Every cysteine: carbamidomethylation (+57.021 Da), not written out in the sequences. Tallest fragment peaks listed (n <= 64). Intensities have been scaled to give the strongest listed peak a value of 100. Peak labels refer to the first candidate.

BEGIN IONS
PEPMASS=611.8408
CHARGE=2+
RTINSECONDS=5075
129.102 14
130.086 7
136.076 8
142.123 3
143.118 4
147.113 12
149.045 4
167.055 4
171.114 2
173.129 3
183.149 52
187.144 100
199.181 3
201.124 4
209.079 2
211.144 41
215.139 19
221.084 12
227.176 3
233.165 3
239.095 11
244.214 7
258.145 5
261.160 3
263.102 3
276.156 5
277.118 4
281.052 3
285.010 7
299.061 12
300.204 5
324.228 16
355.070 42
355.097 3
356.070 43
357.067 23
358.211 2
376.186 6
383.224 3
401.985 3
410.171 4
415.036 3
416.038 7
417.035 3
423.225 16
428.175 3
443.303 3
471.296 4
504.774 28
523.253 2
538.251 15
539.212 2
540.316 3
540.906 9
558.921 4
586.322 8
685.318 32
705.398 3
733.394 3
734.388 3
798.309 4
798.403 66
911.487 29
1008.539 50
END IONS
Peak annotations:
147.113  y1+
276.156  y2+
423.225  y3+
538.251  y4+
685.318  y5+
798.403  y6+
911.487  y7+
1008.539  y8+
504.774  y8++
215.139  b2+
129.102  y1-H2O+
130.086  y1-NH3+
258.145  y2-H2O+
187.144  a2+
183.149  int LP-CO
199.181  int LL-CO
211.144  int LP
227.176  int LL
233.165  int LF-CO
261.160  int LF
263.102  int FD
277.118  int FE
324.228  int LPL
376.186  int LFD
410.171  int FDF
471.296  int PLLF
523.253  int LFDF
539.212  int FDFE
586.322  int PLLFD
733.394  int PLLFDF
Best hit: TLPLLFDFEK, probability 99%
Modified residues: none | Matched intensity: 69% | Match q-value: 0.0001 | Protein: Chorein, putative (EHI_067970, C4LTZ3) | Residues: 1982-1991 | Organism: Entamoeba histolytica | Precursor neutral mass: 1221.667 Da | Order not fixed by the main ion series: T1-L2

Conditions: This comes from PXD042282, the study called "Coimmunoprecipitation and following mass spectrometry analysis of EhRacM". The sample comes from Entamoeba histolytica HM-1:IMSS. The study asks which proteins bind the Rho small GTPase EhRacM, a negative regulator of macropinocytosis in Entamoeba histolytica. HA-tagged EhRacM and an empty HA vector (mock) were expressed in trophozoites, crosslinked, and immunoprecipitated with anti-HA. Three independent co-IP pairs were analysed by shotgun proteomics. Sample details: strain: HM-1:IMSS; material: trophozoites; genotype: HA-EhRacM overexpression; treatment: DSP crosslinking; medium: BIS medium; extract: anti-HA co-immunoprecipitation eluate. Protease used: trypsin. Instrument used: Orbitrap Fusion Lumos.